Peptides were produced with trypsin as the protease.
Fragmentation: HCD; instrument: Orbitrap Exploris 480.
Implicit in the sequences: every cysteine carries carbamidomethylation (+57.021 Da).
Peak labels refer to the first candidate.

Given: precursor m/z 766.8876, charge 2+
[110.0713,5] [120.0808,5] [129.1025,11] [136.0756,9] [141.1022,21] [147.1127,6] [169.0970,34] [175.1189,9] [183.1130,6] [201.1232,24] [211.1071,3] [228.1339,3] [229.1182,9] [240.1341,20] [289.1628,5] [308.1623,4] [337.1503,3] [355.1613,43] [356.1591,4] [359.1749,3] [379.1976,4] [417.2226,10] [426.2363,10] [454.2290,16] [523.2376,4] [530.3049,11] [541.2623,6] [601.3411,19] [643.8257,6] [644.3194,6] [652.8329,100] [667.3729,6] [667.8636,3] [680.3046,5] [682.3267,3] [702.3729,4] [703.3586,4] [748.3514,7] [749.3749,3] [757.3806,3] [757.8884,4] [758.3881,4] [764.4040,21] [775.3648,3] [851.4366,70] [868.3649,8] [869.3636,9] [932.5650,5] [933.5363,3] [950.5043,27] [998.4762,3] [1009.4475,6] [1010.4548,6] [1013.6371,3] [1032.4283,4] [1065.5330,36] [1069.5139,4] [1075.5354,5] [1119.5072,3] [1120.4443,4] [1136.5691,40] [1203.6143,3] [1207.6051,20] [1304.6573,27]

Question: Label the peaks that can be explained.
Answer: y1 +R = 175.1189; y2 +N = 289.1628; y3 +Q = 417.2226; y4 +L = 530.3049; y5 +A = 601.3411; y6 +Y = 764.4040; y7 +S = 851.4366; y8 +V = 950.5043; y9 +D = 1065.5330; y10 +A = 1136.5691; y11 +A = 1207.6051; y12 +P = 1304.6573; y12^2+ = 652.8329; y13^2+ +V = 702.3729; b2 +EV = 229.1182; y12-18^2+ = 643.8257; y12-17^2+ = 644.3194; b2-18 = 211.1071; b3-18 = 308.1623; b4-18 = 379.1976; a2 = 201.1232; p-18^2+ = 757.8884; int. PA-28 = 141.1022; int. PA = 169.0970; int. PAA = 240.1341; int. PAAD = 355.1613; int. PAADV = 454.2290; int. PAADVS = 541.2623; Imm-Y = 136.0756; p-18^2+ isotope = 758.3881

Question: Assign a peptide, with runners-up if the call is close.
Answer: EVPAADVSYALQNR - 0.99

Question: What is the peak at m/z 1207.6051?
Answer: m/z 1207.6051 represents y11, namely the last 11 residues (AADVSYALQNR), charge 1+.

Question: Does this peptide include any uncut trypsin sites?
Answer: The peptide contains none.

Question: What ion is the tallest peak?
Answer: The ion y12^2+ accounts for m/z 652.8329: the last 12 residues (PAADVSYALQNR), charge 2+.

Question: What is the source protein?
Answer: TonB-dependent Receptor Plug Domain protein (BILFYP9_04112, A0A6N2X2N5, Bacteroides intestinalis), residues 154 to 167 (shared; other genes: 2).